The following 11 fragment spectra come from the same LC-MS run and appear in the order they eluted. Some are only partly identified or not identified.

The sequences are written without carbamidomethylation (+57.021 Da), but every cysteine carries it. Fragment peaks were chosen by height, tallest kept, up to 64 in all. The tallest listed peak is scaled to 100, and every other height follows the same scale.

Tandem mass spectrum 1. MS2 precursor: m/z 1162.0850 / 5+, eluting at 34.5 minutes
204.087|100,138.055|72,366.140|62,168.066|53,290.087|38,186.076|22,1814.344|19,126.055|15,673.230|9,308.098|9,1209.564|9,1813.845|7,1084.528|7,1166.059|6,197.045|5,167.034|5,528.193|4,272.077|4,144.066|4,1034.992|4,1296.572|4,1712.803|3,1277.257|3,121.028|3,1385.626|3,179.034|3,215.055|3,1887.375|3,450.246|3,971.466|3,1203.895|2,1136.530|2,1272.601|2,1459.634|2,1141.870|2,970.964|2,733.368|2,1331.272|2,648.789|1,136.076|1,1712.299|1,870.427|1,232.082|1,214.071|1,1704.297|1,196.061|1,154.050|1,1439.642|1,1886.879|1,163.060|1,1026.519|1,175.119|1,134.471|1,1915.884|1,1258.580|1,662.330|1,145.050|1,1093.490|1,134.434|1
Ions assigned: imm. Y 136.076, ox HexNAc fragment 138.055, ox HexNAc fragment 144.066, ox HexNAc-2H2O 168.066, y1 175.119, ox HexNAc-H2O 186.076, ox HexNAc 204.087, ox NeuGc-H2O 290.087, ox NeuGc 308.098, ox HexHexNAc 366.140, y3 450.246, ox Hex2HexNAc 528.193, b5 662.330, b6 733.368, b7 870.427, b16²⁺ 970.964, b16²⁺ M+1 971.466, b9 1026.519, b18²⁺ 1034.992, b19²⁺ 1084.528, y9 1093.490, Y0³⁺ 1141.870, b20²⁺ 1166.059, Y1³⁺ 1209.564, Y2³⁺ 1277.257, Y3³⁺ 1331.272, Y0²⁺ 1712.299, Y0²⁺ M+1 1712.803, Y1²⁺ 1813.845, Y1²⁺ M+1 1814.344, Y1+Fuc²⁺ 1886.879, Y1+Fuc²⁺ M+1 1887.375
Best match: IYTFHAHGVTYTKEYEGAVYPDN(+2382.82)TTDFQR
Confidence: good
Chemical formula: C246H365N45O116
Bonds covered: 10 of 28
Observed mass: 5805.389 Da
Stretches of unproven order: I1-H5, G8-V9, T10-E16, G17-A18, P21-D26, F27-Q28

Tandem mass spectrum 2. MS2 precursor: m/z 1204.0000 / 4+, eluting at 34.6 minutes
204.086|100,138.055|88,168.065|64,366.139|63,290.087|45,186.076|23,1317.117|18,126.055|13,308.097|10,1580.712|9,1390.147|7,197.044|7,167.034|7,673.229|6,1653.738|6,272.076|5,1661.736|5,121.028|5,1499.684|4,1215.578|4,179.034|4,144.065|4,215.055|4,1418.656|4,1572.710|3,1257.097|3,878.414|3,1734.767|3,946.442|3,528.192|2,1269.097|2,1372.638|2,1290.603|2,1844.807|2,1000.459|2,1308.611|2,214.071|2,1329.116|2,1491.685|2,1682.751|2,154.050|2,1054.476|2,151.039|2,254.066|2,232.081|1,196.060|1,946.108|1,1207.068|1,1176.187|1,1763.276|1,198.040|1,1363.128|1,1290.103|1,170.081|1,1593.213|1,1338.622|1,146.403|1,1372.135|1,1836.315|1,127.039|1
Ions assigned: none
Best match: none found
Observed mass: 4811.971 Da

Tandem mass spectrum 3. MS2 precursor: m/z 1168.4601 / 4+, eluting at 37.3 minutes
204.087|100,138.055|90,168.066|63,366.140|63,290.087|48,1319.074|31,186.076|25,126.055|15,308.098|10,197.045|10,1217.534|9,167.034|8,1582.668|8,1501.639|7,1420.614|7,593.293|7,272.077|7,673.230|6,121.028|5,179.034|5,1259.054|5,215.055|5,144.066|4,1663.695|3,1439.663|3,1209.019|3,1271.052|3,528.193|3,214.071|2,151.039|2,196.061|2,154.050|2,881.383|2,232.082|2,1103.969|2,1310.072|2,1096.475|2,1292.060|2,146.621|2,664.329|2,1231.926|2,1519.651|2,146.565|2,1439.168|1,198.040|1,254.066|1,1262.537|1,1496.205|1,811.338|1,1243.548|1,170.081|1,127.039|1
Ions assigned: ox HexNAc fragment 138.055, ox HexNAc fragment 144.066, ox HexNAc-2H2O 168.066, ox HexNAc-H2O 186.076, ox HexNAc 204.087, ox NeuGc-H2O 290.087, ox NeuGc 308.098, ox HexHexNAc 366.140, ox Hex2HexNAc 528.193, y5 593.293, y6 664.329, y8 881.383, y10 1096.475, y18²⁺ 1103.969, Y0²⁺ 1217.534, y11 1243.548, Y1²⁺ 1319.074, Y2²⁺ 1420.614, y13-H2O 1501.639, y13 1519.651, Y4²⁺ 1582.668, Y5²⁺ 1663.695
Best match: IN(+2236.76)HCKFDEFFSQGCAPGYEK
Confidence: good
Chemical formula: C192H288N34O96S2
Bonds covered: 7 of 19
Observed mass: 4669.811 Da
Stretches of unproven order: I1-N2, H3-D7, E8-F9, S11-Q12, G13-C14, P16-K20

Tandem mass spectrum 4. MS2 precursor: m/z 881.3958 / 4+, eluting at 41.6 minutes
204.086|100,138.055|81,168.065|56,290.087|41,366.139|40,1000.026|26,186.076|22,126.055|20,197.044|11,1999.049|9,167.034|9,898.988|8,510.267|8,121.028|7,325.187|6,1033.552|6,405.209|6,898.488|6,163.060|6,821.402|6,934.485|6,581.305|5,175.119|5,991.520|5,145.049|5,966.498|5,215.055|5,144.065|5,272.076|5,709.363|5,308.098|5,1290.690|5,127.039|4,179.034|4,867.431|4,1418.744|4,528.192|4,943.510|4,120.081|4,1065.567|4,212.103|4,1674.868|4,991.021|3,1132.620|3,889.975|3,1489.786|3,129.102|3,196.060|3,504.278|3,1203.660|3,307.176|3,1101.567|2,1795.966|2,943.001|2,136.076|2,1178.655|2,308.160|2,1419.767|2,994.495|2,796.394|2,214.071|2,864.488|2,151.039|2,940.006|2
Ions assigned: ox HexNAc fragment 138.055, ox HexNAc fragment 144.065, ox HexNAc-2H2O 168.065, y1 175.119, ox HexNAc-H2O 186.076, ox HexNAc 204.086, b2 212.103, ox NeuGc-H2O 290.087, b3-H2O 307.176, ox NeuGc 308.098, b3-NH3 308.160, b3 325.187, ox HexHexNAc 366.139, y3 405.209, y4 504.278, b5 510.267, ox Hex2HexNAc 528.192, b6 581.305, b7 709.363, b8 796.394, b9 867.431, Y0²⁺ 898.488, Y0²⁺ M+1 898.988, b10 966.498, Y1²⁺ 1000.026, b11 1065.567, Y2²⁺ 1101.567, b12 1178.655, Y0 1795.966, Y1 1999.049
Best match: NPLGQAQSAVVIN(+1726.59)VTER
Confidence: good
Chemical formula: C141H236N28O75
Bonds covered: 13 of 16
Observed mass: 3521.554 Da
Stretches of unproven order: N1-P2, G4-Q5, T15-E16

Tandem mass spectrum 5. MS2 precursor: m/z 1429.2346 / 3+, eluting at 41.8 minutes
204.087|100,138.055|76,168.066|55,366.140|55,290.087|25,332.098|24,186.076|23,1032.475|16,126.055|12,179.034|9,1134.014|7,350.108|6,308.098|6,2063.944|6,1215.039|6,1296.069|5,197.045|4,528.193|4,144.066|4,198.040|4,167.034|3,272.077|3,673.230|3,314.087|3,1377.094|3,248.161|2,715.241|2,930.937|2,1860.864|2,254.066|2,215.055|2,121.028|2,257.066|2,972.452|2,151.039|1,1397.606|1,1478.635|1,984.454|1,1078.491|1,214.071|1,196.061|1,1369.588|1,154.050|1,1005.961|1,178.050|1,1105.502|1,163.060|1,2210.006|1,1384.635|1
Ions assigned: none
Best match: unidentified
Observed mass: 4284.682 Da

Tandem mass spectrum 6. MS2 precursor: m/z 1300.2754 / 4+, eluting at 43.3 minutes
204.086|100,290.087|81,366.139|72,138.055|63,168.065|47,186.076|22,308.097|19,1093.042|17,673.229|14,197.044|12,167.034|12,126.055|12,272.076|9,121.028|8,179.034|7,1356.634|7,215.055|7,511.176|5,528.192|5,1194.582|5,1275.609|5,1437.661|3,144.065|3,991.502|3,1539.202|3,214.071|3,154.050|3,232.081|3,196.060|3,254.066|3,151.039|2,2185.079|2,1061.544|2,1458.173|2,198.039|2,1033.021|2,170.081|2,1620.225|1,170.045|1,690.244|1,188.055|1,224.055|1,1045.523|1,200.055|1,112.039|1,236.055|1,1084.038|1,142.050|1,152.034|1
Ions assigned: none
Best match: none found
Observed mass: 5197.072 Da

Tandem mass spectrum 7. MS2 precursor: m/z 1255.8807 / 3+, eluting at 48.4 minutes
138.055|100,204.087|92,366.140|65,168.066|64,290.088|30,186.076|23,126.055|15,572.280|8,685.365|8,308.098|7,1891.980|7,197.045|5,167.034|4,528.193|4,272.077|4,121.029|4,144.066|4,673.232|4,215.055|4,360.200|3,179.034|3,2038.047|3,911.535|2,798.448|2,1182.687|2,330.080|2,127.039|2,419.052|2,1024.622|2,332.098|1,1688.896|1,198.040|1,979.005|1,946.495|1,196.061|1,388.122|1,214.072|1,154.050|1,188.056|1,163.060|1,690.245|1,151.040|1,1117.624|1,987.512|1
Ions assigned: ox HexNAc fragment 138.055, ox HexNAc fragment 144.066, ox HexNAc-2H2O 168.066, ox HexNAc-H2O 186.076, ox HexNAc 204.087, ox NeuGc-H2O 290.088, ox NeuGc 308.098, y3 360.200, ox HexHexNAc 366.140, ox Hex2HexNAc 528.193, y5 572.280, y6 685.365, y7 798.448, y8 911.535, Y1²⁺ 946.495, b10-NH3 987.512, y9 1024.622, b11 1117.624, y11 1182.687, Y0 1688.896, Y1 1891.980, Y1+Fuc 2038.047
Best match: YTGN(+2075.73)ASALLILPDQGR via the M+1 peak
Confidence: good
Chemical formula: C153H250N26O82
Bonds covered: 7 of 15
Observed mass: 3764.620 Da (M+1 peak)
Stretches of unproven order: Y1-A5, S6-A7, P12-D13, Q14-R16

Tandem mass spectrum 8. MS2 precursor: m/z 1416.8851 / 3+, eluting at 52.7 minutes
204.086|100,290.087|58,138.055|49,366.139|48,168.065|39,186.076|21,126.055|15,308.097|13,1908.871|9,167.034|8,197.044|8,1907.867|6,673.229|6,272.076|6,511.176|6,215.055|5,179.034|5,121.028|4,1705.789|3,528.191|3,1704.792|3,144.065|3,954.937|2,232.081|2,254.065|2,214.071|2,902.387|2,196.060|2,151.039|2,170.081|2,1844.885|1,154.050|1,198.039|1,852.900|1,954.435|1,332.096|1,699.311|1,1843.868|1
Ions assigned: none
Best match: no reliable match
Observed mass: 4247.633 Da

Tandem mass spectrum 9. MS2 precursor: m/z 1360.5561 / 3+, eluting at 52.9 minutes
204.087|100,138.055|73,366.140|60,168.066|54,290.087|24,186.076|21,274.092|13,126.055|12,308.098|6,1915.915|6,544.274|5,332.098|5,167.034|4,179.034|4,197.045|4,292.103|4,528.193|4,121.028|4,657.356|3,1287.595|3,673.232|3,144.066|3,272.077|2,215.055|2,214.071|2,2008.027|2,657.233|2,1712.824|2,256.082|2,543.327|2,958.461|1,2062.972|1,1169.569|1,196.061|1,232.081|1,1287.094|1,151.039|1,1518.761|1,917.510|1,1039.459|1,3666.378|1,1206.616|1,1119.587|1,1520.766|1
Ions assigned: ox HexNAc fragment 138.055, ox HexNAc fragment 144.066, ox HexNAc-2H2O 168.066, ox HexNAc-H2O 186.076, ox HexNAc 204.087, ox NeuAc-H2O 274.092, ox NeuAc 292.103, ox HexHexNAc 366.140, ox Hex2HexNAc 528.193, y5 544.274, ox HexHexNAcNeuAc 657.233, y6 657.356, y8 917.510, Y1²⁺ 958.461, b10-NH3 1039.459, y10 1119.587, b11 1169.569, y11 1206.616, Y0 1712.824, Y1 1915.915
Best match: YTGNASAMFILPDQGK plus an N-glycan near 2367 Da; its composition is open
Confidence: good
Observed mass: 4078.646 Da

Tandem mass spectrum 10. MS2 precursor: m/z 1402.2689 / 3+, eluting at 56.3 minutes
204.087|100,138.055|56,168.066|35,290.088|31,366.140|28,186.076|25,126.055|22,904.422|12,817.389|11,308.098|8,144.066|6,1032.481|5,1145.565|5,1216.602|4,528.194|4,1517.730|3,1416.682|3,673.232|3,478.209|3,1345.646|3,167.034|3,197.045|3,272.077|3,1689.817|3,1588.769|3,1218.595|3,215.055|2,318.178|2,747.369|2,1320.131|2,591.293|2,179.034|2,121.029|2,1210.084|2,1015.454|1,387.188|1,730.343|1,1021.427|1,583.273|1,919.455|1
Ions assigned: ox HexNAc fragment 138.055, ox HexNAc fragment 144.066, ox HexNAc-2H2O 168.066, ox HexNAc-H2O 186.076, ox HexNAc 204.087, ox NeuGc-H2O 290.088, ox NeuGc 308.098, y3 318.178, ox HexHexNAc 366.140, b4 387.188, y4 478.209, ox Hex2HexNAc 528.194, b6-NH3 583.273, y5 591.293, b7-NH3 730.343, b7 747.369, y7 817.389, y8 904.422, b9 919.455, y9-NH3 1015.454, y9 1032.481, y10 1145.565, y11 1216.602, Y0²⁺ 1218.595, Y1²⁺ 1320.131, y12 1345.646, y13 1416.682, y14 1517.730, y15 1588.769, y16 1689.817
Best match: SLGEVN(+1767.62)FTATAEALQSPELCGNK via the M+1 peak
Confidence: good
Chemical formula: C170H275N33O87S
Bonds covered: 14 of 22
Observed mass: 4203.785 Da (M+1 peak)
Stretches of unproven order: S1-E4, V5-F7, P17-E18, G21-K23

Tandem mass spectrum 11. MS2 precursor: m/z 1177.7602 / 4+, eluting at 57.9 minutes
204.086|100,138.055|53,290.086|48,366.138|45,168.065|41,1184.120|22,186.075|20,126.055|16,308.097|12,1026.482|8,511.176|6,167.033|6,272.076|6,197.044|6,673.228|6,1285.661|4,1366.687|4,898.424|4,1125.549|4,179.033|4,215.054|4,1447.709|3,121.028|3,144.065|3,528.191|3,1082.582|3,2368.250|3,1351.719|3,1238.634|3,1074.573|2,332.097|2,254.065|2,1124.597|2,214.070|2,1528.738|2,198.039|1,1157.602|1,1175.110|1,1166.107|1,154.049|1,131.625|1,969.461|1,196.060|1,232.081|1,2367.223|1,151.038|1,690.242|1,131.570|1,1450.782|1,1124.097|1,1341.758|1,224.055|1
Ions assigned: ox HexNAc fragment 138.055, ox HexNAc fragment 144.065, ox HexNAc-2H2O 168.065, ox HexNAc-H2O 186.075, ox HexNAc 204.086, ox NeuGc-H2O 290.086, ox NeuGc 308.097, ox HexHexNAc 366.138, ox Hex2HexNAc 528.191, y8 898.424, y9 969.461, y10 1026.482, Y0²⁺ 1082.582, y11 1125.549, Y1²⁺ 1184.120, y12 1238.634, Y2²⁺ 1285.661, y13 1351.719, Y3²⁺ 1366.687, Y4²⁺ 1447.709, y14 1450.782, Y5²⁺ 1528.738, Y1 2367.223
Best match: VN(+2543.85)GTLTQVLLVGAPTHDDVSK
Confidence: good
Chemical formula: C189H311N33O104
Bonds covered: 7 of 20
Observed mass: 4707.012 Da
Stretches of unproven order: V1-Q7, P14-K21

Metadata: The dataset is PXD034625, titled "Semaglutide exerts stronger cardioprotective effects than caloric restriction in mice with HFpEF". Organism of origin: Mus musculus. Proteins from plasma digested with trypsin, peptides fractionated offline (Dionex Ultimate 3000), separated by Easy-nLC 1200 and measured on Orbitrap Exploris 480 or Q Exactive HF; DDA library runs, DIA for samples. Sample conditions: material: blood plasma. The digest was prepared with trypsin. Fragmentation mode: HCD.